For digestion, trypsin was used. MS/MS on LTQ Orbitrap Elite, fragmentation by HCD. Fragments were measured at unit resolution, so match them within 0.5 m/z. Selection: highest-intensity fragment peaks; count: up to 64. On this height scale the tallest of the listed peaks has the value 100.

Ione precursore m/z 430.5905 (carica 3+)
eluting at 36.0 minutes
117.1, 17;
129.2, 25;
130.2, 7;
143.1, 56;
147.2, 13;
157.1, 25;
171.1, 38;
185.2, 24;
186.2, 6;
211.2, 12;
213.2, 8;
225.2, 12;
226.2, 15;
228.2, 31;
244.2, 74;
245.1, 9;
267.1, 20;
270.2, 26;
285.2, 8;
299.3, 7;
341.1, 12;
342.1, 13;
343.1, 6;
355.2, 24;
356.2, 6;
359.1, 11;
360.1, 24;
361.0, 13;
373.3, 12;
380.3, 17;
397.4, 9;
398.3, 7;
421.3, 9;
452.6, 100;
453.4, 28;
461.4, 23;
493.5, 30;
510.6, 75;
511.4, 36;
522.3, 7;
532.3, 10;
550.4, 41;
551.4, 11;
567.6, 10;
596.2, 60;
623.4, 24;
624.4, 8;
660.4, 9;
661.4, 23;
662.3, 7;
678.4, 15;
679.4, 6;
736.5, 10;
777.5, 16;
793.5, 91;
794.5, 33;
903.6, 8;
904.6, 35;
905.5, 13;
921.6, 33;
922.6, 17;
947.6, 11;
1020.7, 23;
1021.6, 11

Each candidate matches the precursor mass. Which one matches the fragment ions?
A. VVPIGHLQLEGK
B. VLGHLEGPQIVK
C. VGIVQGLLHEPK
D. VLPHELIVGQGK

Option: C; peptide: VGIVQGLLHEPK. Number of matched b and y ions: 3 for A, 9 for B, 15 for C and 4 for D.

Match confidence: near certain, 99%
Peak assignments: 147.2 (y_1+); 244.2 (y_2+); 373.3 (y_3+); 623.4 (y_5+); 736.5 (y_6+); 793.5 (y_7+); 397.4 (y_7++); 921.6 (y_8+); 461.4 (y_8++); 1020.7 (y_9+); 510.6 (y_9++); 567.6 (y_10++); 596.2 (y_11++); 157.1 (b_2+); 270.2 (b_3+); 226.2 (y_2-H2O+); 355.2 (y_3-H2O+); 903.6 (y_8-H2O+); 129.2 (a_2+ or y_1-H2O+); 624.4 (y_5+ isotope); 794.5 (y_7+ isotope); 922.6 (y_8+ isotope); 1021.6 (y_9+ isotope)